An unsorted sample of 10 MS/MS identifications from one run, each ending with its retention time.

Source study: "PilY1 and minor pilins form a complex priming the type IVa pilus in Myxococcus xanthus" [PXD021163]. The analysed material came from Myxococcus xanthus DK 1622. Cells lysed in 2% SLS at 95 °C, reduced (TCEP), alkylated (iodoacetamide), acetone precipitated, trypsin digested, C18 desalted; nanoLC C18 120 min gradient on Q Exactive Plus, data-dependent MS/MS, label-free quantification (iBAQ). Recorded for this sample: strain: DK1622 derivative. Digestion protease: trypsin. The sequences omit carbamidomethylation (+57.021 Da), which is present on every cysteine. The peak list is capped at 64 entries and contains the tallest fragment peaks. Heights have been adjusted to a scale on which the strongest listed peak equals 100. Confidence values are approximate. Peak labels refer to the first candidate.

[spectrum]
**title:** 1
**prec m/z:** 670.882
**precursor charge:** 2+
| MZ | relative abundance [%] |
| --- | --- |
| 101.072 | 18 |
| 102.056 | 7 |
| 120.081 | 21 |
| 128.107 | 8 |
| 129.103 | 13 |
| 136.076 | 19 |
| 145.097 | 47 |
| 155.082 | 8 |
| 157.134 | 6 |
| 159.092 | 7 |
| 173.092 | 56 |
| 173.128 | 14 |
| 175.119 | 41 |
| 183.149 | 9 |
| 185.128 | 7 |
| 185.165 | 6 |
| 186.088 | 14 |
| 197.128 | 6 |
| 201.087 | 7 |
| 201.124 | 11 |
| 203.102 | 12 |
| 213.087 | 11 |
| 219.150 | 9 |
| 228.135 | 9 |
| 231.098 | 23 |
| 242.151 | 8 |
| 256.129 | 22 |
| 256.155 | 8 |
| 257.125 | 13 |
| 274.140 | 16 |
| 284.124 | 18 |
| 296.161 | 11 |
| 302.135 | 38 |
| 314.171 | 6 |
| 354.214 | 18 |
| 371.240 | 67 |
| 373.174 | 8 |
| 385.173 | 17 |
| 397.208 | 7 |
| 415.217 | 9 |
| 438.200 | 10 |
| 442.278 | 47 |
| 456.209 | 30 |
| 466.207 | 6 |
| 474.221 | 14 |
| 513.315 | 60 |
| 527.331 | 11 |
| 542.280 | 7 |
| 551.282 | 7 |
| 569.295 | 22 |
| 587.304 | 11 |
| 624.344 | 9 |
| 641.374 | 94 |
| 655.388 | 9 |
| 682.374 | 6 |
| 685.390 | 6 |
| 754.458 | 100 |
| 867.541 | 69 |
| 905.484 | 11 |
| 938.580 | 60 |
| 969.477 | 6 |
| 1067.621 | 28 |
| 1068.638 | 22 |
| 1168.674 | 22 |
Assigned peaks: [(175.119, "y1 +R"), (371.240, "y3 +PV"), (442.278, "y4 +A"), (513.315, "y5 +A"), (641.374, "y6 +Q"), (754.458, "y7 +L"), (867.541, "y8 +L"), (938.580, "y9 +A"), (1067.621, "y10 +E"), (1168.674, "y11 +T"), (173.092, "b2 +TA"), (274.140, "b3 +T"), (474.221, "b5 +EA"), (587.304, "b6 +L"), (354.214, "y3-NH3"), (624.344, "y6-NH3"), (155.082, "b2-H2O"), (256.129, "b3-H2O"), (385.173, "b4-H2O"), (456.209, "b5-H2O"), (569.295, "b6-H2O"), (682.374, "b7-H2O"), (145.097, "a2"), (157.134, "internal-AL-CO"), (185.128, "internal-AL"), (197.128, "internal-PV"), (201.087, "internal-EA"), (203.102, "internal-TE-CO"), (213.087, "internal-TE-H2O"), (231.098, "internal-TE"), (242.151, "internal-LQ"), (284.124, "internal-ATE-H2O"), (296.161, "internal-EAL-H2O"), (302.135, "internal-ATE"), (314.171, "internal-EAL"), (373.174, "internal-ATEA"), (415.217, "internal-TEAL"), (101.072, "imm Q"), (102.056, "imm E")]
Putative peptide: TATEALLQAAPVR
Match confidence: near certain, 99%
RT (min): 36.0

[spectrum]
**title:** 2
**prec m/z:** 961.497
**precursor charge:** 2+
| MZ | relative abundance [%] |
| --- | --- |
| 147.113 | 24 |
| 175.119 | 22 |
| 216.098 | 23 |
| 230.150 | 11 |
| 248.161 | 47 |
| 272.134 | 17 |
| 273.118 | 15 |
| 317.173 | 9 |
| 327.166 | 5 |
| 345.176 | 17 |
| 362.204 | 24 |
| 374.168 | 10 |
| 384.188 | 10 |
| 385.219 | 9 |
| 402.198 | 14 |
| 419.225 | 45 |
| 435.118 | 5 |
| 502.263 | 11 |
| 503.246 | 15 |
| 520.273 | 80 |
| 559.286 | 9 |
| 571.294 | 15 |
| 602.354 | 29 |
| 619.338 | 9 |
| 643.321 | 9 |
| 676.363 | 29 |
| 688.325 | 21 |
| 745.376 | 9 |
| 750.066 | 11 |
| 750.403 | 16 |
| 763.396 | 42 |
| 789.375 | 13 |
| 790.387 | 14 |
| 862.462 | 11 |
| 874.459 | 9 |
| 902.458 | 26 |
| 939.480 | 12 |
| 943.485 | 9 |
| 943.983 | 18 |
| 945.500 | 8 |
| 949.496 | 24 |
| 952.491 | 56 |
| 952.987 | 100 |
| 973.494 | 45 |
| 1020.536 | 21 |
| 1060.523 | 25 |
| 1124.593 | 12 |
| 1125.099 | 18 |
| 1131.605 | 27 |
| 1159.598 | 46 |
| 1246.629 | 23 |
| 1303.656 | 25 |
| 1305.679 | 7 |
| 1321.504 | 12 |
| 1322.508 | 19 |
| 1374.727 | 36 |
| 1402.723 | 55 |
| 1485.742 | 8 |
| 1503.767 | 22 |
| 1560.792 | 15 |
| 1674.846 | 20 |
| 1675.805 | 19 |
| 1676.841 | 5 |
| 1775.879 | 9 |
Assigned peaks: [(147.113, "y1 +K"), (248.161, "y2 +T"), (362.204, "y3 +N"), (419.225, "y4 +G"), (520.273, "y5 +T"), (619.338, "y6 +V"), (676.363, "y7 +G"), (763.396, "y8 +S"), (862.462, "y9 +V"), (949.496, "y10 +S"), (1020.536, "y11 +A"), (272.134, "b2 +RD"), (385.219, "b3 +L"), (559.286, "b5 +SS"), (688.325, "b6 +E"), (789.375, "b7 +T"), (902.458, "b8 +L"), (973.494, "b9 +A"), (1060.523, "b10 +S"), (1159.598, "b11 +V"), (1246.629, "b12 +S"), (1303.656, "b13 +G"), (1402.723, "b14 +V"), (1503.767, "b15 +T"), (1560.792, "b16 +G"), (1674.846, "b17 +N"), (1775.879, "b18 +T"), (230.150, "y2-H2O"), (345.176, "y3-NH3"), (402.198, "y4-NH3"), (502.263, "y5-H2O"), (503.246, "y5-NH3"), (571.294, "b11-H2O 2+"), (643.321, "b13-H2O 2+"), (1485.742, "b15-H2O"), (874.459, "a8"), (945.500, "a9"), (1131.605, "a11"), (1374.727, "a14"), (952.491, "parent-H2O 2+"), (952.987, "parent-NH3 2+"), (216.098, "internal-NT"), (273.118, "internal-TGN"), (374.168, "internal-TGNT")]
Putative peptide: RDLSSETLASVSGVTGNTK
Match confidence: near certain, 99%
RT (min): 29.7

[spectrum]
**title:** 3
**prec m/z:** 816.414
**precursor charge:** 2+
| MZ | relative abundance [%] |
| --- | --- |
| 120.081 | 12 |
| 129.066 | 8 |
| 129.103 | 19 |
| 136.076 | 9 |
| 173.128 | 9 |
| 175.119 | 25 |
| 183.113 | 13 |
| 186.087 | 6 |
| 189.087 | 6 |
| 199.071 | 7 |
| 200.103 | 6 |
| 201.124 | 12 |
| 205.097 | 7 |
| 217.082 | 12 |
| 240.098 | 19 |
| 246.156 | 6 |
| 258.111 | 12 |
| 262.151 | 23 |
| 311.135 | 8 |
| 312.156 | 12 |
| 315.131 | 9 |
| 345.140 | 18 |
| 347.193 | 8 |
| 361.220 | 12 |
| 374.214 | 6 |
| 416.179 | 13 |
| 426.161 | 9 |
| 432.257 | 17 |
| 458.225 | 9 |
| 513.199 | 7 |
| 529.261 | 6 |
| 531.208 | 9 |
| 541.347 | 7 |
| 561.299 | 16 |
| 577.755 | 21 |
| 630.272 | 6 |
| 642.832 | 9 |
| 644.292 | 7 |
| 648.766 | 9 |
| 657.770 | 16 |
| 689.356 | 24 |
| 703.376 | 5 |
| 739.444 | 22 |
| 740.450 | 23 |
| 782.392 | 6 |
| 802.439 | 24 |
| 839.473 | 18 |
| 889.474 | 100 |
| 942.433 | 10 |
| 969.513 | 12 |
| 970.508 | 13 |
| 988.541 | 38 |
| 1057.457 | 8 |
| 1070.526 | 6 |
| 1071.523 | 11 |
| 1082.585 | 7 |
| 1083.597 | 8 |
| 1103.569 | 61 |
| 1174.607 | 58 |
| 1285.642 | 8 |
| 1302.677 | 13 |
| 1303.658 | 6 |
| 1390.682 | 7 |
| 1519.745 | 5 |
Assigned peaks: [(175.119, "y1 +R"), (262.151, "y2 +S"), (361.220, "y3 +V"), (432.257, "y4 +A"), (561.299, "y5 +E"), (689.356, "y6 +Q"), (802.439, "y7 +L"), (889.474, "y8 +S"), (988.541, "y9 +V"), (1103.569, "y10 +D"), (1174.607, "y11 +A"), (201.124, "b2 +IS"), (458.225, "b4 +EQ"), (529.261, "b5 +A"), (644.292, "b6 +D"), (1071.523, "b10"), (1285.642, "y12-NH3"), (642.832, "y12-H2O 2+"), (183.113, "b2-H2O"), (312.156, "b3-H2O"), (173.128, "a2"), (189.087, "internal-SE-CO"), (199.071, "internal-SE-H2O"), (200.103, "internal-QA"), (217.082, "internal-SE"), (240.098, "internal-EQ-H2O"), (258.111, "internal-EQ"), (315.131, "internal-QAD"), (345.140, "internal-SEQ"), (416.179, "internal-SEQA")]
Putative peptide: ISEQADVSLQEAVSR
Match confidence: near certain, 99%
RT (min): 29.6

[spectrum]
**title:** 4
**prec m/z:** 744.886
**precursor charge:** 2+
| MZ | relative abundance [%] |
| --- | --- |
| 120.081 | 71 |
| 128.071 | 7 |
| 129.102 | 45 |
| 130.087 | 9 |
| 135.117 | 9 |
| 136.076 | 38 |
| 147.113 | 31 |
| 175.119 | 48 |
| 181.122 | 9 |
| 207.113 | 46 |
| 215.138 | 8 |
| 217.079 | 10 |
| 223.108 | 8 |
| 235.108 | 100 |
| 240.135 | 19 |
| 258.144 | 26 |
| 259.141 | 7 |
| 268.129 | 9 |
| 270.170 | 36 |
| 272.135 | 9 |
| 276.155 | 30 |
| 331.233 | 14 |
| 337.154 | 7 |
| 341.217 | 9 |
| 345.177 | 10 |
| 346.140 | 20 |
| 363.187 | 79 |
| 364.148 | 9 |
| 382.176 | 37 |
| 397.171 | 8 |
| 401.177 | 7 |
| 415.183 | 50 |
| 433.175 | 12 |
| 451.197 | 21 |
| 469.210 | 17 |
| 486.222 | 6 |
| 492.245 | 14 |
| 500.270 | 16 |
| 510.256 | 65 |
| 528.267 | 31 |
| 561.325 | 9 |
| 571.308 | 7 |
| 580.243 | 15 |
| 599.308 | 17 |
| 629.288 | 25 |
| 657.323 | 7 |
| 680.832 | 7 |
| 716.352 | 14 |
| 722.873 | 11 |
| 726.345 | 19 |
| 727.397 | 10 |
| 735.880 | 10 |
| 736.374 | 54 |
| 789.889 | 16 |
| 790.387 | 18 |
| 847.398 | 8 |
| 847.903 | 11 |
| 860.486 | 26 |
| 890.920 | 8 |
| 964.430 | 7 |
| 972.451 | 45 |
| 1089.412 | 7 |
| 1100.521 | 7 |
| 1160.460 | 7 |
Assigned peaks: [(175.119, "y1 +R"), (860.486, "y8"), (272.135, "b2 +RD"), (401.177, "b3 +E"), (629.288, "b5 +ID"), (1100.521, "b10"), (259.141, "y2-NH3"), (735.880, "parent-H2O 2+"), (736.374, "parent-NH3 2+")]
Putative peptide: RDEIDELTGAITR
Match confidence: near certain, 99%
RT (min): 37.0

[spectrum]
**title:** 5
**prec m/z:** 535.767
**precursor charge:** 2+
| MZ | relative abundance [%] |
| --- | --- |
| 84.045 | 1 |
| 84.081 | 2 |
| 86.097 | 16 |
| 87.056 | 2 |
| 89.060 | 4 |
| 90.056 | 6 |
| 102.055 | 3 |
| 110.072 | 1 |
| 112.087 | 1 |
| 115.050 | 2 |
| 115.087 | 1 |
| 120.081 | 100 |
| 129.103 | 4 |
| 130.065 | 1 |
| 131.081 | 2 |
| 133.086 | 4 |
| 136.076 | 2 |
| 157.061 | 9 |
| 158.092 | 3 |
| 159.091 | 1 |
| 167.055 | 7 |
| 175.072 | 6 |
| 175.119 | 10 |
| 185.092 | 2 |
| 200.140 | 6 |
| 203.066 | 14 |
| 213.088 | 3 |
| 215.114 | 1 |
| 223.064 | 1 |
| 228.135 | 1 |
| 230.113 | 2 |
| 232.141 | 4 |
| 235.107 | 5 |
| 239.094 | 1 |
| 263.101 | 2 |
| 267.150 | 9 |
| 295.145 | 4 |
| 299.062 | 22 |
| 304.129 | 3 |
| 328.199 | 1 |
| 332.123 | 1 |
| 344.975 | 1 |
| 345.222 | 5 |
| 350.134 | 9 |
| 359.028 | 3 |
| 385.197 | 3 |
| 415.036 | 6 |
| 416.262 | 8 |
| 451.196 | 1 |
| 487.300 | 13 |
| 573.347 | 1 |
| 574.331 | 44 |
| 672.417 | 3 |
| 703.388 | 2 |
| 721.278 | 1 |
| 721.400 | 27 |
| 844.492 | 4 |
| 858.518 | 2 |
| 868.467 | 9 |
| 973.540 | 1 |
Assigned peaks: [(175.119, "y1 +R"), (232.141, "y2 +G"), (345.222, "y3 +L"), (416.262, "y4 +A"), (487.300, "y5 +A"), (574.331, "y6 +S"), (721.400, "y7 +F"), (868.467, "y8 +F"), (203.066, "b2 +SD"), (350.134, "b3 +F"), (158.092, "y1-NH3"), (215.114, "y2-NH3"), (328.199, "y3-NH3"), (703.388, "y7-H2O"), (332.123, "b3-H2O"), (175.072, "a2"), (230.113, "internal-SAA"), (235.107, "internal-FS"), (263.101, "internal-DF"), (267.150, "internal-FF-CO"), (295.145, "internal-FF"), (86.097, "imm L/I"), (112.087, "imm R-NH3"), (120.081, "imm F")]
Putative peptide: SDFFSAALGR
Match confidence: near certain, 99%
RT (min): 42.4

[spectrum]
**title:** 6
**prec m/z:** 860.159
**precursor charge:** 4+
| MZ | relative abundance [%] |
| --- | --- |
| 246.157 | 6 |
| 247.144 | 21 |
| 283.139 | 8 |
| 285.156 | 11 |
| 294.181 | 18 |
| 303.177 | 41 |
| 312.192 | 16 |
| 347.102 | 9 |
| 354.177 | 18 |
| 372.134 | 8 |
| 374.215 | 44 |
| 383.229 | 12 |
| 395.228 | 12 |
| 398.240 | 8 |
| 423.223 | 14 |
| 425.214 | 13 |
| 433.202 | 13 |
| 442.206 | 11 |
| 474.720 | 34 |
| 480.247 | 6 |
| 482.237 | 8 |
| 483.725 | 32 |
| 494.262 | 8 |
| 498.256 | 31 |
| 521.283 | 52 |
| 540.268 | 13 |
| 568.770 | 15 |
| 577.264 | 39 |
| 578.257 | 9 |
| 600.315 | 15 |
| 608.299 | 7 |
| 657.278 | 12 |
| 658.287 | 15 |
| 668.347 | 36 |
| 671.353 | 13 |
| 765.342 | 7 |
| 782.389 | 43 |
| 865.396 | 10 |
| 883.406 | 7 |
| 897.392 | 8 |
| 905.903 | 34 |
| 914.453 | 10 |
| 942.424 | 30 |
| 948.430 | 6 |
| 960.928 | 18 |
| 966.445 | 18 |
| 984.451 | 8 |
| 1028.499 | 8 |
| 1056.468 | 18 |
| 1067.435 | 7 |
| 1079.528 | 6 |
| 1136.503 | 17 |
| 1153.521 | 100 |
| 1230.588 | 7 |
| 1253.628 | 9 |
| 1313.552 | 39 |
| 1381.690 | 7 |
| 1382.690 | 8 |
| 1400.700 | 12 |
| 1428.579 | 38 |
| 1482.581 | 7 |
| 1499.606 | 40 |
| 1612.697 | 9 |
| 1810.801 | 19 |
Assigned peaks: [(246.157, "y2 +AR"), (303.177, "y3 +G"), (374.215, "y4 +A"), (521.283, "y5 +F"), (668.347, "y6 +F"), (782.389, "y7 +N"), (942.424, "y8 +C"), (1056.468, "y9 +N"), (1153.521, "y10 +P"), (577.264, "y10 2+"), (1313.552, "y11 +C"), (657.278, "y11 2+"), (1428.579, "y12 +D"), (1499.606, "y13 +A"), (1612.697, "y14 +I"), (1810.801, "y16 +PT"), (905.903, "y16 2+"), (247.144, "b2 +FV"), (600.315, "b6"), (671.353, "b7 +A"), (914.453, "b9 +GW"), (1028.499, "b10 +N"), (1230.588, "b12 +TT"), (1400.700, "b14 +LG"), (1136.503, "y10-NH3"), (1482.581, "y13-NH3"), (897.392, "y16-NH3 2+"), (960.928, "y17-H2O 2+"), (1382.690, "b14-H2O"), (283.139, "internal-PQG"), (285.156, "internal-GVQ"), (294.181, "internal-PTI-H2O"), (312.192, "internal-PTI"), (347.102, "internal-ADC"), (354.177, "internal-PQGA"), (372.134, "internal-CPN"), (383.229, "internal-PTIA"), (398.240, "internal-LGVQ"), (425.214, "internal-PQGAA"), (482.237, "internal-PQGAAG"), (498.256, "internal-PTIAD"), (658.287, "internal-PTIADC")]
Putative peptide: FVPQGAAGWNTTLGVQPTIADCPNCNFFAGAR
Match confidence: near certain, 99%
RT (min): 56.9

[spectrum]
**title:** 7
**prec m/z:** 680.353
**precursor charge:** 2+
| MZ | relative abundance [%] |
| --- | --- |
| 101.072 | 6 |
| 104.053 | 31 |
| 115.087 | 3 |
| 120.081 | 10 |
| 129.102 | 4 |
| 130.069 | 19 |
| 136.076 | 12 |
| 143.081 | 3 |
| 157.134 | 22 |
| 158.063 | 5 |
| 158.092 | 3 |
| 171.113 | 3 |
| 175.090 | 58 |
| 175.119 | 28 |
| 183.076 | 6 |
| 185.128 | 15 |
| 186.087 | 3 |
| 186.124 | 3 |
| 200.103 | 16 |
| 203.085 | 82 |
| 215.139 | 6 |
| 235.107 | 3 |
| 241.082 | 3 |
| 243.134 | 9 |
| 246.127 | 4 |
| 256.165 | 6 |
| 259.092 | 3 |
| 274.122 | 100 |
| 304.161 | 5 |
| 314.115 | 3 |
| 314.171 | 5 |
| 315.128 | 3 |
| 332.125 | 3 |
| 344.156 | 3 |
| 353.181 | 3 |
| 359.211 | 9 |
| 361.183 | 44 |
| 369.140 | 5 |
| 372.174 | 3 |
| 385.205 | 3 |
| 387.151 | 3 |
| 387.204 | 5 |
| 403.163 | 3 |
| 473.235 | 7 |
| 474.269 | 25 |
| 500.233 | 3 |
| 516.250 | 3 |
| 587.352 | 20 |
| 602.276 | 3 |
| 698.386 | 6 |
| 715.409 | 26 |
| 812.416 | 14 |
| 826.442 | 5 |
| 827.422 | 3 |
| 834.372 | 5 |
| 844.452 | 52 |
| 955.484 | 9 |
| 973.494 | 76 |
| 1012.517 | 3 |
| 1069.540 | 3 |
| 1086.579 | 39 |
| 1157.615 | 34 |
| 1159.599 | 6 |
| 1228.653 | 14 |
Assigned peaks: [(175.119, "y1 +R"), (304.161, "y2 +E"), (361.183, "y3 +G"), (474.269, "y4 +L"), (587.352, "y5 +L"), (715.409, "y6 +Q"), (844.452, "y7 +E"), (973.494, "y8 +E"), (1086.579, "y9 +L"), (1157.615, "y10 +A"), (1228.653, "y11 +A"), (203.085, "b2 +MA"), (274.122, "b3 +A"), (387.204, "b4 +L"), (516.250, "b5 +E"), (158.092, "y1-NH3"), (344.156, "y3-NH3"), (698.386, "y6-NH3"), (826.442, "y7-H2O"), (827.422, "y7-NH3"), (955.484, "y8-H2O"), (175.090, "a2"), (246.127, "a3"), (359.211, "a4"), (115.087, "internal-AA-CO"), (143.081, "internal-AA"), (157.134, "internal-AL-CO"), (171.113, "internal-LG"), (185.128, "internal-AL"), (215.139, "internal-LE-CO"), (241.082, "internal-EE-H2O"), (243.134, "internal-LE"), (256.165, "internal-AAL"), (259.092, "internal-EE"), (314.171, "internal-ALE"), (369.140, "internal-EEQ-H2O"), (372.174, "internal-LEE"), (385.205, "internal-AALE"), (387.151, "internal-EEQ"), (500.233, "internal-LEEQ"), (101.072, "imm Q"), (104.053, "imm M")]
Putative peptide: MAALEEQLLGER
Match confidence: near certain, 99%
RT (min): 41.0

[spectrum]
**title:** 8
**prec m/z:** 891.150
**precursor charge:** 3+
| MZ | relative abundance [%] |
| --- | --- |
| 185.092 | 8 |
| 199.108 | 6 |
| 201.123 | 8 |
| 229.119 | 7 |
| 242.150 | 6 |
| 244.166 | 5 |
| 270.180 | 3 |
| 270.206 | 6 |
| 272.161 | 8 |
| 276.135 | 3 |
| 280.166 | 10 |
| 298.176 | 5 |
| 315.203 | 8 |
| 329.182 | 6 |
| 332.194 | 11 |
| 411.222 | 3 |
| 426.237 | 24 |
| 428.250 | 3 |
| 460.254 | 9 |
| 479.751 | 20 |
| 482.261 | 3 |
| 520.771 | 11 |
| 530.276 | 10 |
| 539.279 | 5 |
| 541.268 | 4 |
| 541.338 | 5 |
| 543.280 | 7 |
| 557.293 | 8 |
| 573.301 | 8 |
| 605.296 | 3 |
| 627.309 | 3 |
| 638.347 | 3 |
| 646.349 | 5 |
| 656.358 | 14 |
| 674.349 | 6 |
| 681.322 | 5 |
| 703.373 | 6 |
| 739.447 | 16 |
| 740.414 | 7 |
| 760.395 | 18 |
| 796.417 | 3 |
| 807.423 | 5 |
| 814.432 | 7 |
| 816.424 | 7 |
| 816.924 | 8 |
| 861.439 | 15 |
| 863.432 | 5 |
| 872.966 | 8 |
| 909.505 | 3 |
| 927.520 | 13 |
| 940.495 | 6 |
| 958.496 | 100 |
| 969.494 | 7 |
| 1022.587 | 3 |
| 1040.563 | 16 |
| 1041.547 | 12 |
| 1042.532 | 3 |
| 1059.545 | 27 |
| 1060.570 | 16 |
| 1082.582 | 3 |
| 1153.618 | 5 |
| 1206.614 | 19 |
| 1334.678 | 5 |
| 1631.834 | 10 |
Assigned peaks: [(332.194, "y3 +GQK"), (460.254, "y4 +Q"), (280.166, "y5 2+ +V"), (646.349, "y6 +S"), (703.373, "y7 +G"), (760.395, "y8 +G"), (861.439, "y9 +T"), (958.496, "y10 +P"), (479.751, "y10 2+"), (1059.545, "y11 +T"), (530.276, "y11 2+"), (1206.614, "y12 +F"), (1334.678, "y13 +Q"), (1631.834, "y16 +PSL"), (816.424, "y16 2+"), (872.966, "y17 2+ +L"), (229.119, "b2 +LD"), (557.293, "b6"), (656.358, "b7 +V"), (814.432, "b9 +TG"), (927.520, "b10 +I"), (940.495, "y10-H2O"), (1041.547, "y11-H2O"), (807.423, "y16-H2O 2+"), (411.222, "b4-H2O"), (482.261, "b5-H2O"), (539.279, "b6-H2O"), (638.347, "b7-H2O"), (796.417, "b9-H2O"), (909.505, "b10-H2O"), (1022.587, "b11-H2O"), (201.123, "a2"), (185.092, "internal-PS"), (199.108, "internal-TP"), (242.150, "internal-LQ"), (272.161, "internal-VTA"), (276.135, "internal-QF"), (298.176, "internal-LPS"), (329.182, "internal-SLQ"), (426.237, "internal-PSLQ"), (573.301, "internal-PSLQF"), (674.349, "internal-PSLQFT"), (816.924, "y16 2+ 13C")]
Putative peptide: LDVTAGVTGILPSLQFTPTGGSVQGQK
Match confidence: near certain, 99%
RT (min): 64.1

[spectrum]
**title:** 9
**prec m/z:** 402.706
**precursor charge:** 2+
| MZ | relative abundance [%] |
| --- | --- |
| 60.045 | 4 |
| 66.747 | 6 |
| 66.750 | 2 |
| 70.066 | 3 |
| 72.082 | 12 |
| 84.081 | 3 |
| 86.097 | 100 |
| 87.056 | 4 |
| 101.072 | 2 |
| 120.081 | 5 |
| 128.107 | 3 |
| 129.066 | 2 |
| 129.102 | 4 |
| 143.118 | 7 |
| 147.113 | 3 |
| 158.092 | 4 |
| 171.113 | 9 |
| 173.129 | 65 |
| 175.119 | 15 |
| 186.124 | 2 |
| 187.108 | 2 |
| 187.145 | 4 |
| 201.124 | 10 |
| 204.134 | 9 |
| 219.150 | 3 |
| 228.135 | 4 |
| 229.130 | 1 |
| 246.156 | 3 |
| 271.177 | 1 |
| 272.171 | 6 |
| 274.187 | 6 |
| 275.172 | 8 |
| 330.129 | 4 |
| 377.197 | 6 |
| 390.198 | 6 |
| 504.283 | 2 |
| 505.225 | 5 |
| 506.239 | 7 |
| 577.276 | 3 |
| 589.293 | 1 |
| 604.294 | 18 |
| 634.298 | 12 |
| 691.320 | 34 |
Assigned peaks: [(175.119, "y1 +R"), (246.156, "y2 +A"), (377.197, "y3 +M"), (506.239, "y4 +E"), (577.276, "y5 +A"), (634.298, "y6 +G"), (691.320, "y7 +G"), (171.113, "b2 +LG"), (228.135, "b3 +G"), (158.092, "y1-NH3"), (229.130, "y2-NH3"), (143.118, "a2"), (101.072, "internal-GA-CO"), (129.066, "internal-GA"), (86.097, "imm L/I")]
Putative peptide: LGGAEMAR
Match confidence: near certain, 99%
RT (min): 9.7

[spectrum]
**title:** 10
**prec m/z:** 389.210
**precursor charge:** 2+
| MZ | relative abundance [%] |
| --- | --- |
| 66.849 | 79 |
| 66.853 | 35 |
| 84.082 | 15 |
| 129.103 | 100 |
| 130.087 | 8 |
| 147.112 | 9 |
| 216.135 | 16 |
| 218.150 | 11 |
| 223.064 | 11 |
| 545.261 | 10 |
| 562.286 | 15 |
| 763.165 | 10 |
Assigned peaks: [(147.112, "y1 +K"), (218.150, "y2 +A"), (562.286, "y5 +QSE"), (216.135, "b2 +SK"), (129.103, "y1-H2O"), (130.087, "y1-NH3"), (545.261, "y5-NH3"), (84.082, "imm K-NH3")]
Putative peptide: SKQSEAK
Match confidence: near certain, 99%
RT (min): 4.3